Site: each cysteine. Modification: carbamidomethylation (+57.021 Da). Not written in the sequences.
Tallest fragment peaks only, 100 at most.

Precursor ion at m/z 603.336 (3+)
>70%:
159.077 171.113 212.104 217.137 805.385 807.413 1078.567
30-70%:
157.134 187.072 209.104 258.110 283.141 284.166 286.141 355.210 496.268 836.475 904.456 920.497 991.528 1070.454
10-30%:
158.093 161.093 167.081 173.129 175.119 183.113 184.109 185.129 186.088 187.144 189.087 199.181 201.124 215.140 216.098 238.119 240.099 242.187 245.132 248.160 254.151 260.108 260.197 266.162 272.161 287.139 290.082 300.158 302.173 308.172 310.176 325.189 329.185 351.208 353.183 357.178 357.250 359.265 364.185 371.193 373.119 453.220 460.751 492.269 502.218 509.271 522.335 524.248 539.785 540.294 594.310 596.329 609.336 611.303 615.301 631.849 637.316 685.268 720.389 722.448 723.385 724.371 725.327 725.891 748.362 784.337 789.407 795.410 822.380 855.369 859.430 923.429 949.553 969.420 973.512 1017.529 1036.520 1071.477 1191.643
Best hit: MIIKEEDLNSLYVLK
Confidence: high, 90%
Bond coverage: 8 of 14; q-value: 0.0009; Neutral mass: 1806.986 Da
Fragment ions:
m/z 217.137: a2
m/z 242.187: y2-H2O
m/z 245.132: b2
m/z 260.197: y2
m/z 359.265: y3
m/z 364.185: b6-NH3²⁺
m/z 522.335: y4
m/z 722.448: y6
m/z 725.891: y12²⁺
m/z 836.475: y7
m/z 859.430: b7
m/z 949.553: y8

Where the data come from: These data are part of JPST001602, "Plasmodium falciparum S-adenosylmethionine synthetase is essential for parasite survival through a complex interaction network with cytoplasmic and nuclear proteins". Sample details: organism: Plasmodium falciparum; strain: NF54; extract: streptavidin pull-down of biotinylated proteins; method: nanoLC-MS/MS Orbitrap Exploris 480 DDA positive mode. Peptides were produced with trypsin as the protease. Dissociation method: HCD.